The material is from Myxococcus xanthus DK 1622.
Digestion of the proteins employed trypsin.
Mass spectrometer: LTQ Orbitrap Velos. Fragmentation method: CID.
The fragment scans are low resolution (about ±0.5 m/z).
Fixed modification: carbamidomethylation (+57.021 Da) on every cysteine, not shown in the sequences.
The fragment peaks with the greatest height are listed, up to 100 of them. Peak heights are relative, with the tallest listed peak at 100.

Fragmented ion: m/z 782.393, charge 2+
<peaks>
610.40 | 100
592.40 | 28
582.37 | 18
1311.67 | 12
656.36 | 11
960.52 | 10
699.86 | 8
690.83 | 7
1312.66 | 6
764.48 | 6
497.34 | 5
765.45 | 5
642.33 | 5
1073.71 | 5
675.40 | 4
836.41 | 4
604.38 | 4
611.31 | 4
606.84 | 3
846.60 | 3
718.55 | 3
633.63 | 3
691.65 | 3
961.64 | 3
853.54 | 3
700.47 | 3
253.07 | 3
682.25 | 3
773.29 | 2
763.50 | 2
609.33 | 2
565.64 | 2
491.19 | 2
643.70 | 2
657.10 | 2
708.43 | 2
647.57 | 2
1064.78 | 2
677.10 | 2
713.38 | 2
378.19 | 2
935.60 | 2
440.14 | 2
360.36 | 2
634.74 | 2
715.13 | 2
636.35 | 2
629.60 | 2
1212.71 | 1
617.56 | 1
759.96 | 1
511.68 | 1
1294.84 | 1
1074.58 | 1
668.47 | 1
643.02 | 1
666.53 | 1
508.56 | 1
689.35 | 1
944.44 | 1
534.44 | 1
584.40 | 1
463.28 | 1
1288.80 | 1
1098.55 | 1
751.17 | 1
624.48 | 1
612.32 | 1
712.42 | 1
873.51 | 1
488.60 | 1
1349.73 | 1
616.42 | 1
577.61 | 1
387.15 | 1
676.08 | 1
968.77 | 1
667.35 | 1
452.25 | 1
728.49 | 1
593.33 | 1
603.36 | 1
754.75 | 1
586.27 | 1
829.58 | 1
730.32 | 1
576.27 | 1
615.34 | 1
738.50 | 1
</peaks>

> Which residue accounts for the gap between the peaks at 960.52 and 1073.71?
Gap 113.19: leucine or isoleucine (L/I), residue mass 113.08.

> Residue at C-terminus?
It is phenylalanine (F).

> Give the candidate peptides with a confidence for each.
LTYLINQDHNVSF (prob. 99%)

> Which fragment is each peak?
253.07 y2; 604.38 b5; 656.36 b11++; 675.40 y11++; 699.86 b12++; 960.52 y8; 1073.71 y9; 1074.58 y9 13C; 1311.67 b11; 1312.66 b11 13C

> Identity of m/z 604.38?
At m/z 604.38 the ion is b5, which denotes the first 5 residues (LTYLI), charge 1+.

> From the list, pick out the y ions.
y2, y8, y9 and y11.

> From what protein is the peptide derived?
TonB-dependent transporter Oar (oar, P38370), residues 364 to 376 (not unique: other genes encoding it, 2).

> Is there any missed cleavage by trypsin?
No site was missed.